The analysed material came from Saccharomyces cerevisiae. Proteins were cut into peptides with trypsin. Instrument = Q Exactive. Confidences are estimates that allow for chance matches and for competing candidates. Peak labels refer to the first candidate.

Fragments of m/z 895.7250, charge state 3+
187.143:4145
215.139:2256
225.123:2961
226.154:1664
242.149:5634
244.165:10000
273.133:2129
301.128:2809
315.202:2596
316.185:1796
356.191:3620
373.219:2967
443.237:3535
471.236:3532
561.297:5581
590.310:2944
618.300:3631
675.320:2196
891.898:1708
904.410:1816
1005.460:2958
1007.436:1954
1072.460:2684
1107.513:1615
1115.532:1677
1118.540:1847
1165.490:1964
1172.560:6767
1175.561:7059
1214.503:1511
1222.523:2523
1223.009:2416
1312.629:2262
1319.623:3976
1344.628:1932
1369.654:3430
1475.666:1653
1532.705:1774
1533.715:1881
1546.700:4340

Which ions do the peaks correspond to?
* 373.219 = y3 +PTR
* 561.297 = y5 +ST
* 904.410 = y8 +NND
* 1005.460 = y9 +T
* 1118.540 = y10 +L
* 1175.561 = y11 +G
* 1312.629 = y12 +H
* 1369.654 = y13 +G
* 1532.705 = y14 +Y
* 891.898 = y16++ +SY
* 1072.460 = y19++ +MDD
* 1165.490 = y20++ +W
* 1222.523 = y21++ +N
* 242.149 = b2 +IQ
* 356.191 = b3 +N
* 225.123 = b2-NH3
* 187.143 = internal-LT-CO
* 215.139 = internal-LT
* 273.133 = internal-NW-CO
* 301.128 = internal-NW
* 1533.715 = y14 13C

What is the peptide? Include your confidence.
  IQNWMDDSYYGHGLTNNDSTPTR (high)

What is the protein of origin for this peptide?
Signaling mucin MSB2 (MSB2, P32334), residues 1259 to 1281.